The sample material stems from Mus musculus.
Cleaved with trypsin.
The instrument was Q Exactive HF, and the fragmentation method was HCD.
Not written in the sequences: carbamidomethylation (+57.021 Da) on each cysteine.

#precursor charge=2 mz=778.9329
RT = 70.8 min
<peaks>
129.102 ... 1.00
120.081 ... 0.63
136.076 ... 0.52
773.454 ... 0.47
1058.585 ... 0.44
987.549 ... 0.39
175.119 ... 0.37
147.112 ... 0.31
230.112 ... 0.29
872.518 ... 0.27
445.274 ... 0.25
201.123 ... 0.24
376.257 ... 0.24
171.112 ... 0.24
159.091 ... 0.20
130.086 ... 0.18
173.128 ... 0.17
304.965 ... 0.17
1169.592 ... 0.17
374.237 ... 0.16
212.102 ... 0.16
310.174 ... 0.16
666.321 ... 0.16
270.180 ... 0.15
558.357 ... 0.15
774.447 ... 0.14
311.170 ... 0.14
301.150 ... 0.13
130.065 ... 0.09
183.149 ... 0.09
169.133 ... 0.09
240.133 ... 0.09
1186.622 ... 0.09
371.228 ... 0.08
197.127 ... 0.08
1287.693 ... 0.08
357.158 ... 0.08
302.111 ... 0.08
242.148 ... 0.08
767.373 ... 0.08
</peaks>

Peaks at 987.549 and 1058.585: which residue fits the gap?
The match is alanine (A): gap 71.036, residue mass 71.037.

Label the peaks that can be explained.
[(147.112, "y1 +K"), (374.237, "y3 +NL"), (445.274, "y4 +A"), (558.357, "y5 +L"), (773.454, "y8 +GSA"), (872.518, "y9 +V"), (987.549, "y10 +D"), (1058.585, "y11 +A"), (1186.622, "y12 +Q"), (1287.693, "y13 +T"), (171.112, "b2 +LG"), (270.180, "b3 +V"), (371.228, "b4 +T"), (129.102, "y1-H2O"), (130.086, "y1-NH3"), (301.150, "internal-TQA")]

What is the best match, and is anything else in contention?
LGVTQADVGSALANLK
Probability: 0.99

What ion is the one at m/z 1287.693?
Ion y13 is the peak at m/z 1287.693: the last 13 residues (TQADVGSALANLK), charge 1+.

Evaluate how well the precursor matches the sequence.
Error in ppm: -3.7 (calculated m/z 778.9358).